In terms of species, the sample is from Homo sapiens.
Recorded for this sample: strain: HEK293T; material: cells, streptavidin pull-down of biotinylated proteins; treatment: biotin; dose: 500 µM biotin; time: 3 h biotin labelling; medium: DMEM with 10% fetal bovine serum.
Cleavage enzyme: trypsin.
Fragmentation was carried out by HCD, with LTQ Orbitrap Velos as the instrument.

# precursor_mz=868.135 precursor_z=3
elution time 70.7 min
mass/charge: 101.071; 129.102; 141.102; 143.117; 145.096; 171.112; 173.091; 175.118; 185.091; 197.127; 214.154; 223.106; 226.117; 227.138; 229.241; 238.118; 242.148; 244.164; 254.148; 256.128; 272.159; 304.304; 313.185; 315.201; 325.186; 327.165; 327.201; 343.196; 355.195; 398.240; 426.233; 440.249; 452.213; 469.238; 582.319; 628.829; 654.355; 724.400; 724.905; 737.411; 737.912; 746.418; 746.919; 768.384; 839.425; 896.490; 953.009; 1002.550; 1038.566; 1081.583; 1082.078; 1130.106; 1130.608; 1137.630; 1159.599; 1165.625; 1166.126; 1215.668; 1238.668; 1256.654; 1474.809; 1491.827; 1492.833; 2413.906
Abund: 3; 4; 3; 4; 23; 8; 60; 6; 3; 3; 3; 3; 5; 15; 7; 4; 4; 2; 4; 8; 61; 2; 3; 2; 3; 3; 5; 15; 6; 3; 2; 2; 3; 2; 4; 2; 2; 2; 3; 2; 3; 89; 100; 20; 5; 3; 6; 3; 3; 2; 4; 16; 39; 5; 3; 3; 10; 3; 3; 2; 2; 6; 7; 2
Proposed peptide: TAVAPSAVNLADPRTPTAPAVNLAGAR picked at isotope +1 (0.50); alternatively none of these (0.50)
Assignments: {"y1": 175.12, "y12": 1137.63, "y13": 1238.67, "y15": 1491.83, "y15²⁺": 746.42, "y19²⁺": 953.01, "y20²⁺": 1002.55, "y22²⁺": 1081.58, "y23²⁺": 1130.11, "y24²⁺": 1165.63, "b2": 173.09, "b3": 272.16, "b4": 343.20, "b5": 440.25, "y9-NH3²⁺": 426.23, "y15-NH3": 1474.81, "y15-H2O²⁺": 737.41, "y15-NH3²⁺": 737.91, "b3-H2O": 254.15, "b4-H2O": 325.19, "a2": 145.10, "a3": 244.16, "a4": 315.20, "int AV-CO": 143.12, "int AV": 171.11, "int PS": 185.09, "int APS-H2O": 238.12, "int AVA": 242.15, "int APS": 256.13, "int LAGA": 313.19, "int APSA": 327.17, "int VNL": 327.20, "int VAPS": 355.20, "int AVNL": 398.24, "int PSAVN": 469.24, "int PSAVNL": 582.32, "y15²⁺+i": 746.92, "y22²⁺+i": 1082.08, "y23²⁺+i": 1130.61, "y24²⁺+i": 1166.13, "y15+i": 1492.83}